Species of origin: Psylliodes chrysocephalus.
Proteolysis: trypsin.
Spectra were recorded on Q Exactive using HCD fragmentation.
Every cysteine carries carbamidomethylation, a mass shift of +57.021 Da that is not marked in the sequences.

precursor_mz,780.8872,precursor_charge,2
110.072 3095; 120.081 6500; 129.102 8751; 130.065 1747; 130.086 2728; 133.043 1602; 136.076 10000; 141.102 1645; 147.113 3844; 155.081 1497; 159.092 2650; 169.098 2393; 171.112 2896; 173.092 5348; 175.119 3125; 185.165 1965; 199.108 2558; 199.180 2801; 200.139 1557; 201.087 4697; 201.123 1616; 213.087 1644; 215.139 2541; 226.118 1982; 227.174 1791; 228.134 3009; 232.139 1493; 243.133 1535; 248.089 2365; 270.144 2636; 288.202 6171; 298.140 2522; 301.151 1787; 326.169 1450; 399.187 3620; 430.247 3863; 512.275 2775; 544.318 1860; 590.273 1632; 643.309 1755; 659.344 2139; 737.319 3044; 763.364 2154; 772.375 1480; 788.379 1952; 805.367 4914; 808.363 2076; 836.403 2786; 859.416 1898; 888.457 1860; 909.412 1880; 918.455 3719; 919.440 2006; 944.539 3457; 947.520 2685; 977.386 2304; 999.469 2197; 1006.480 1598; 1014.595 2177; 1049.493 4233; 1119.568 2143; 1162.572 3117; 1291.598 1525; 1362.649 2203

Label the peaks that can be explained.
mz,ion
147.113,y1
430.247,y3
590.273,y4
805.367,y6
918.455,y7
1049.493,y8
1162.572,y9
1291.598,y10
1362.649,y11
199.108,b2
270.144,b3
399.187,b4
512.275,b5
643.309,b6
129.102,y1-18
130.086,y1-17
171.112,a2
772.375,prec-17(2+)
298.140,internal PAE
133.043,Imm-C(cam)
159.092,Imm-W

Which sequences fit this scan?
TPAELMLSQCPWK (prob. 0.90)

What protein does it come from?
Pre-mRNA-processing factor 40 homolog A (PSYICH_LOCUS11994, A0A9P0DA59), residues 95 to 107.

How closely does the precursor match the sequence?
Theory gives m/z 780.8811; the error is then +7.8 ppm.

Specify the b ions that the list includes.
b2, b3, b4, b5 and b6.